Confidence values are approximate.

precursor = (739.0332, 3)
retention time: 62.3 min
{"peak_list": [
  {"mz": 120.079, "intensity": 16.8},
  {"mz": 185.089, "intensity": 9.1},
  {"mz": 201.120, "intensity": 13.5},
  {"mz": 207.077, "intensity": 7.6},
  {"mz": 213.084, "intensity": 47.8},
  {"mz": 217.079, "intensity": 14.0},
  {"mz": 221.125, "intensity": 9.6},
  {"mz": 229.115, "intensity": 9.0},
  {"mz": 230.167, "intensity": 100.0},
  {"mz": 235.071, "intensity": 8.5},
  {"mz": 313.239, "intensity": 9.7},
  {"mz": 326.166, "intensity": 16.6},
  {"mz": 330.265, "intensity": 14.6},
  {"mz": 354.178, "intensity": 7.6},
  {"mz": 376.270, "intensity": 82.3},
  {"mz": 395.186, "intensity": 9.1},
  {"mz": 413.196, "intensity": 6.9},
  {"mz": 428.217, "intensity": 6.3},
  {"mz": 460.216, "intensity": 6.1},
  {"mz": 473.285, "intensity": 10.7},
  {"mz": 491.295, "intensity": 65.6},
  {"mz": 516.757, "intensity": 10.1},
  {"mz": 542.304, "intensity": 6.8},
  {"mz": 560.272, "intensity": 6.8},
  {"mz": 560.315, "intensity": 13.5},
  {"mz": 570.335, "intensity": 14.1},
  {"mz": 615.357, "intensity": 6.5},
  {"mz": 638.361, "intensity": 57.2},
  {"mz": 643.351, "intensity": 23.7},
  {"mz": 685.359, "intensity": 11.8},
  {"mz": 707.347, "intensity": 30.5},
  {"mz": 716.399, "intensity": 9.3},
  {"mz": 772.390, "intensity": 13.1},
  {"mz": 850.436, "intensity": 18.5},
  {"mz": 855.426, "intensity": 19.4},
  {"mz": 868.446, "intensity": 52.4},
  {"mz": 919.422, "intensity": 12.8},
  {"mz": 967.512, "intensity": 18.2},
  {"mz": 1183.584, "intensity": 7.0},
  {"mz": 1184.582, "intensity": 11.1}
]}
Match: M(ox)SDK(tmt)PDLSEVETFDK(tmt) - confident
Mods: oxidation on M1, a TMT 6/10/11-plex tag on K4 and a TMT 6/10/11-plex tag on K15
Molecular formula: C90[13C]8H157N19[15N]2O34S
Calculated monoisotopic mass: 2214.1132 Da
Mass error: -16.0 ppm
Explained intensity: 90%
Cleavages seen: 10 of 14
Precursor neutral mass: 2214.078 Da
Peak labels: 120.079 immonium F, 185.089 internal PD-CO, 201.120 internal LS, 207.077 a2, 213.084 internal PD, 217.079 internal SE, 229.115 internal DL, 230.167 whole tag, 235.071 b2, 326.166 internal PDL, 354.178 b4++, 376.270 y1, 413.196 internal PDLS, 460.216 b6++, 473.285 y2-H2O, 491.295 y2, 516.757 b7++, 542.304 internal SDK(tmt)-H2O, 560.272 b8++, 560.315 internal SDK(tmt), 570.335 internal DK(tmt)P, 638.361 y3, 643.351 b4-CH4SO, 685.359 internal DK(tmt)PD, 707.347 b4, 850.436 y5-H2O, 855.426 b6-CH4SO, 868.446 y5, 919.422 b6, 967.512 y6, 1183.584 y8, 1184.582 b9-CH4SO

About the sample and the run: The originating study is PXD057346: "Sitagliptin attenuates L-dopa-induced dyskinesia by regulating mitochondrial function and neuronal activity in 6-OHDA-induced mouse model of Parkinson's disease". The specimen is from Mus musculus. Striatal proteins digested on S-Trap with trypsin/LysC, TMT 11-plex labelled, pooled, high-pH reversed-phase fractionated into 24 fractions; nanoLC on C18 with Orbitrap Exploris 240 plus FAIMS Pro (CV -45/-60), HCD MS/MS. Sample conditions: run type: fraction series; material: striatum; mixed conditions: vehicle + L-dopa and sitagliptin + L-dopa; fraction: fraction 05. Digestion: trypsin. Instrument: Orbitrap Exploris 240; fragmentation: HCD.